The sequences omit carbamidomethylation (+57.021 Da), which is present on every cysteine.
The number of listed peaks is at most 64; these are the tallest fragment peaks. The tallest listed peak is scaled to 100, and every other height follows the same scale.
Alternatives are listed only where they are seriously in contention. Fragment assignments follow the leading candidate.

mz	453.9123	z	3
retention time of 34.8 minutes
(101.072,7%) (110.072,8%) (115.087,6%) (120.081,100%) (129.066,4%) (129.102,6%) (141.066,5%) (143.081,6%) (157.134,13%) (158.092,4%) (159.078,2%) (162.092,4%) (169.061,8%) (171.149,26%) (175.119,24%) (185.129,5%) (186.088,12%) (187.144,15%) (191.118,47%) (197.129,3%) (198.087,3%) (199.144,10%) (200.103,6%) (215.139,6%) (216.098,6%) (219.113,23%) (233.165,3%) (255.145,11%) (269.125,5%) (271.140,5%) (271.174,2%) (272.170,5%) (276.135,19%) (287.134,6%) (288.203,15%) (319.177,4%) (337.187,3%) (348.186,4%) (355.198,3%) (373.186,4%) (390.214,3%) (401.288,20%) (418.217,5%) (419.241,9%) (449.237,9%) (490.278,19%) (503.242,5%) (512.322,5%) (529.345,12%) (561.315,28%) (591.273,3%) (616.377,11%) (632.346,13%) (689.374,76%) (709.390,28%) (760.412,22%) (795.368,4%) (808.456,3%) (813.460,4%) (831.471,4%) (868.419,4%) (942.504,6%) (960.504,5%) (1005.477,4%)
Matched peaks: y1+ +R 175.119 | y2+ +L 288.203 | y3+ +I 401.288 | y4+ +Q 529.345 | y5+ +S 616.377 | y8+ +GGT 831.471 | y9+ +E 960.504 | b2+ +AN 186.088 | b3+ +T 287.134 | y2-NH3+ 271.174 | y4-NH3+ 512.322 | y8-H2O+ 813.460 | y9-H2O+ 942.504 | b2-NH3+ 169.061 | b3-H2O+ 269.125 | a2+ 158.092 | immonium Q 101.072
Sequences that fit:
1) ANTIEGGTSQILR [99%]
Modified residues: none
Elemental formula: C56H98N18O21
Calculated mass: 1358.7154 Da
Mass error: -0.2 ppm
Explained intensity: 20%
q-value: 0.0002
From protein: Acyl-CoA dehydrogenase (FRAAL0378, Q0RTP4)
Protein positions: 332-344
Precursor neutral mass: 1358.715 Da
Order not fixed by the main ion series: A1-N2, G6-T8
Likely also present: FAGAAAFPR, 2+, precursor 454.24. Ions: b2+ 219.113 | y2+ 272.170 | b3+ 276.135 | y3+ 419.241 | y4+ 490.278 | y5+ 561.315 | y7+ 689.374 | y8+ 760.412

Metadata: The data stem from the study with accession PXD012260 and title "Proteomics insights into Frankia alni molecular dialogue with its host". Sample from Frankia alni ACN14a. Digested with trypsin. Instrument | Q Exactive.